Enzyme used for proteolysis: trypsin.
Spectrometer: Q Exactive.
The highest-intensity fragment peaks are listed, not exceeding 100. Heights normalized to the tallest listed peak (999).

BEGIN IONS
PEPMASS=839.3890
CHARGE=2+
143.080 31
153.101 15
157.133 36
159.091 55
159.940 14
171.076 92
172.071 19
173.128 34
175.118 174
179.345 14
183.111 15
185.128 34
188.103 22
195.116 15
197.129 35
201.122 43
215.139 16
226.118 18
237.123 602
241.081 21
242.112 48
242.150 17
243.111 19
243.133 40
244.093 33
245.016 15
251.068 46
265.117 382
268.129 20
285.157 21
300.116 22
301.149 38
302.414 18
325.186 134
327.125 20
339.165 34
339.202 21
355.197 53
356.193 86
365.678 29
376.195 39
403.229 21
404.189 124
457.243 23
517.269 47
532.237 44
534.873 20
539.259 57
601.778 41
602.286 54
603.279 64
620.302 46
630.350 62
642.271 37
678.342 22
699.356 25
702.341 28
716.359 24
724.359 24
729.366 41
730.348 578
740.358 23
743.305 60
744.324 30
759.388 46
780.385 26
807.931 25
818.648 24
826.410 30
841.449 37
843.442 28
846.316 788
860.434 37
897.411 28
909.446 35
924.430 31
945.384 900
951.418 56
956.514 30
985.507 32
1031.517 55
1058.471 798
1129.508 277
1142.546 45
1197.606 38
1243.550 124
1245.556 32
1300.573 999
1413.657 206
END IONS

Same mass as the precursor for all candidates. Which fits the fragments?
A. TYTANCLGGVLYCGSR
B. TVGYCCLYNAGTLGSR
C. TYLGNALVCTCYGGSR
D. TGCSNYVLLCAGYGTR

C. Tally of matched b and y ions: 3 for A, 2 for B, 14 for C and 1 for D.

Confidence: 99%
Identified fragments: {"175.118": "y1", "376.195": "y4", "539.259": "y5", "642.271": "y6", "743.305": "y7", "846.316": "y8", "945.384": "y9", "1058.471": "y10", "1129.508": "y11", "1243.550": "y12", "1300.573": "y13", "1413.657": "y14", "265.117": "b2", "620.302": "b6", "532.237": "b5-NH3", "602.286": "b6-H2O", "603.279": "b6-NH3", "716.359": "b7-NH3", "237.123": "a2", "157.133": "internal-AL-CO", "172.071": "internal-GN", "185.128": "internal-AL", "285.157": "internal-LGN", "356.193": "internal-LGNA"}